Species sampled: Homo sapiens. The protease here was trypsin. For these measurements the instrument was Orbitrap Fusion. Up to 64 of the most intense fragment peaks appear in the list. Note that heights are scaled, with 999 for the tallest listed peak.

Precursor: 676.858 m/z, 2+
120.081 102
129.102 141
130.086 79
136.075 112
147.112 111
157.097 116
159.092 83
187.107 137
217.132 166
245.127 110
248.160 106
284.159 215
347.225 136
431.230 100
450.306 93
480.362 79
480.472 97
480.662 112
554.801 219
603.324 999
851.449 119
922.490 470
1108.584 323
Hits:
* FPK(+58.01)AEFVEVTK (prob. 0.75)
Precursor neutral mass: 1351.701 Da
Peak assignments:
603.324	y10 2+
922.490	y8
1108.584	y9
554.801	y9 2+
284.159	int(PK(+58.01))
217.132	a2
129.102	y1-H2O
347.225	y3
851.449	y7
147.112	y1
245.127	b2
248.160	y2
120.081	imm F
431.230	b3
130.086	y1-NH3